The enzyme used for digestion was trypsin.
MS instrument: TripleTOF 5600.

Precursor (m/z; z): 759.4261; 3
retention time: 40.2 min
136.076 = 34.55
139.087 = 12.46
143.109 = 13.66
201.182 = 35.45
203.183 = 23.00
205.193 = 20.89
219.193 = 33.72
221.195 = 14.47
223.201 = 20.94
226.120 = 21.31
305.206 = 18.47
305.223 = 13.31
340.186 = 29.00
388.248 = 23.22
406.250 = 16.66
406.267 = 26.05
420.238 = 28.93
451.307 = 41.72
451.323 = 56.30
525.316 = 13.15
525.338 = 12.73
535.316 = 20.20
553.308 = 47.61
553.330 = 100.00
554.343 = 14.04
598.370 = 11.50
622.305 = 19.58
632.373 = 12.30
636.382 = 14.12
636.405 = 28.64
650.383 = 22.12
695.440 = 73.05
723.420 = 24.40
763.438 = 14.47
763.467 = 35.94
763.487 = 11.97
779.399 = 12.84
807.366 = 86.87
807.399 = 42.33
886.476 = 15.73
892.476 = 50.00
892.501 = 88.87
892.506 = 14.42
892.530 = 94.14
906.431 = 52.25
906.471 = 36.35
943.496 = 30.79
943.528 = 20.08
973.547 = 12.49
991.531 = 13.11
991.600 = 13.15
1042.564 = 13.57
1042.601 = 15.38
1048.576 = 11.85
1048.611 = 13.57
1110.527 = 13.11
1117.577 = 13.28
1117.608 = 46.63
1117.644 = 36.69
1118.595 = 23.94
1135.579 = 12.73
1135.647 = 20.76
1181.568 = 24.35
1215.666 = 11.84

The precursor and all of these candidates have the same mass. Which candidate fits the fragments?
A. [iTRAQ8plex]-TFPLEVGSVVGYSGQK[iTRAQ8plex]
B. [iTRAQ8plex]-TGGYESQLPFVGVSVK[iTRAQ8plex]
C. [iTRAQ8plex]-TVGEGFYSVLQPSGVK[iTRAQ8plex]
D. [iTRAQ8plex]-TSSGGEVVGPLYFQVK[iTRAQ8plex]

Candidate A, [iTRAQ8plex]-TFPLEVGSVVGYSGQK[iTRAQ8plex]. Looking at matched b and y ions, we get 12 for A, 2 for B, 3 for C and 3 for D.

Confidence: 99%
Peaks accounted for: b2 = 553.330 | y1 = 451.323 | b8-H2O = 1117.608 | b4 = 763.467 | imm(Y) = 136.076 | y3 = 636.405 | b1 = 406.267 | y4 = 723.420 | b3 = 650.383 | b8 = 1135.647 | b2-H2O = 535.316 | y6 = 943.528 | y7 = 1042.601 | b5 = 892.506 | b7 = 1048.611 | b6 = 991.600 | a2 = 525.338 | b6-H2O = 973.547 | b3-H2O = 632.373